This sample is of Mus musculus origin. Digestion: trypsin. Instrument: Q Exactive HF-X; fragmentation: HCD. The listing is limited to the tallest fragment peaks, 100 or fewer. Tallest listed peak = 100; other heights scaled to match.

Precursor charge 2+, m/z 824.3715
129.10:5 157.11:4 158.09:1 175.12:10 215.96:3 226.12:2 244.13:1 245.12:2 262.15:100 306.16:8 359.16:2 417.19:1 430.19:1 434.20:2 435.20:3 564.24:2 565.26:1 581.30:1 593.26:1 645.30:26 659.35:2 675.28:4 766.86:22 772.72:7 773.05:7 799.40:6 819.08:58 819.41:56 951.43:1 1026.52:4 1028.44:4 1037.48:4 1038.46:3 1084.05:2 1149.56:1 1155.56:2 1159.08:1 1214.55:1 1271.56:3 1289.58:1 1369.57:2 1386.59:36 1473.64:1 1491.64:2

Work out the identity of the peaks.
- 175.12: y1
- 262.15: y2
- 434.20: y4
- 1289.58: y12
- 645.30: y12^2+
- 766.86: y14^2+
- 359.16: b3
- 430.19: b4
- 593.26: b5
- 1214.55: b11
- 1271.56: b12
- 1386.59: b13
- 157.11: y1-18
- 158.09: y1-17
- 245.12: y2-17
- 951.43: y9-17
- 1037.48: y10-18
- 1038.46: y10-17
- 226.12: b2-18
- 1369.57: b13-17

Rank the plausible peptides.
DKDAYSSFGSRGDSR, 0.99

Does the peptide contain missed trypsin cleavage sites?
2 left uncut: after K2 and R11.

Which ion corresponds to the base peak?
m/z 262.15 = y2; the last 2 residues (SR), charge 1+.

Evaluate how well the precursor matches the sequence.
A theoretical m/z of 824.3715 puts the error at 0.0 ppm.

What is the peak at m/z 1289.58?
That peak, m/z 1289.58, is y12: the last 12 residues (AYSSFGSRGDSR), charge 1+.